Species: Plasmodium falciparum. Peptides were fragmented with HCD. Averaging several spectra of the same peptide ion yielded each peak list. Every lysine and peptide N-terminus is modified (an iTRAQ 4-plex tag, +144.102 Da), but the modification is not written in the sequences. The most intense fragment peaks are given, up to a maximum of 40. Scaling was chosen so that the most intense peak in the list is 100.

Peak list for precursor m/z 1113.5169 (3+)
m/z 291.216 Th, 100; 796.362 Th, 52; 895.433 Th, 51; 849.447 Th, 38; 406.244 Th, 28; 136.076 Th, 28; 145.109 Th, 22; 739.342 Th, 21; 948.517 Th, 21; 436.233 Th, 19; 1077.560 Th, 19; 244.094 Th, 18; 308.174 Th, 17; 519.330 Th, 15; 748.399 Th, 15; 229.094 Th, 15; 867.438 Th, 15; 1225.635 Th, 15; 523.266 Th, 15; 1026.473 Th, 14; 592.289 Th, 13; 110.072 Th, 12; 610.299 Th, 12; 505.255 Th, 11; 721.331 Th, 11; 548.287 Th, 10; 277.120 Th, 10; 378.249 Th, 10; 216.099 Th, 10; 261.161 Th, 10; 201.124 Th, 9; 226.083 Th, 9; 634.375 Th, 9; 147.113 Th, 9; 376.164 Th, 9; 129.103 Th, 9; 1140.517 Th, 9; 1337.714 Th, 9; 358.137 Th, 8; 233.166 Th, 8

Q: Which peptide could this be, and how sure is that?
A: YQSSEGVMNENNENNFLFEVTDNLDK, probability 0.99

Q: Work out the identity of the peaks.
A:
mz,ion
136.076,Imm-Y
145.109,cleaved tag
201.124,VT internal
216.099,QS internal
226.083,NE-H2O internal
229.094,NN internal
233.166,FL-CO internal
244.094,NE internal
261.161,FL internal
277.120,FE internal
291.216,y1
308.174,b1
358.137,NEN internal
376.164,NNF internal
406.244,y2
436.233,b2
505.255,b3-H2O
519.330,y3
523.266,b3
592.289,b4-H2O
610.299,b4
721.331,b5-H2O
739.342,b5
748.399,y5
796.362,b6
849.447,y6
867.438,a7
895.433,b7
948.517,y7
1026.473,b8
1077.560,y8
1140.517,b9
1337.714,y10